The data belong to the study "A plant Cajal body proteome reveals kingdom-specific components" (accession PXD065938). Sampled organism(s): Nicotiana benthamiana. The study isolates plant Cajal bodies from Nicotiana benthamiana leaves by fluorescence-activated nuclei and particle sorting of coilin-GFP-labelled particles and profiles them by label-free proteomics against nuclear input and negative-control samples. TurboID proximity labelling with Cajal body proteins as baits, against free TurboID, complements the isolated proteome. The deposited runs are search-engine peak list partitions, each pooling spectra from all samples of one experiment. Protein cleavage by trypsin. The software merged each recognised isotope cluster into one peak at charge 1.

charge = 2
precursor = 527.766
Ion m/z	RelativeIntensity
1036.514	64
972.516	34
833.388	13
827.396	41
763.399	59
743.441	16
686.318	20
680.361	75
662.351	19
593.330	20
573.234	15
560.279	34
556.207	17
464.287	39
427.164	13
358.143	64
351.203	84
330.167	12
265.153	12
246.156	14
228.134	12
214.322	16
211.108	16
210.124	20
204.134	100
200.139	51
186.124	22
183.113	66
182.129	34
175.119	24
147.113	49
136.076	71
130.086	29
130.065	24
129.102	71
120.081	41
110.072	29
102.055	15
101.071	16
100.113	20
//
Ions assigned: y1 147.113; y2 204.134; y3 351.203; y4 464.287; y5 593.330; y6 680.361; y7 827.396; b2 228.134; y1-H2O 129.102; y1-NH3 130.086; y2-H2O 186.124; y6-H2O 662.351; y7-CH4SO 763.399; b2-H2O 210.124; b2-NH3 211.108; b3-NH3 358.143; b5-H2O 573.234; b6-H2O 686.318; b7-H2O 833.388; a1 101.071; a2 200.139; internal SEL 330.167; E immonium 102.055; F immonium 120.081
Candidate peptides: {"QVM[+15.9949]SELFGK": 0.99}
Molecular formula: C46H75N11O15S; Theoretical neutral mass: 1053.5165 Da; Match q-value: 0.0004; Observed mass: 1053.517 Da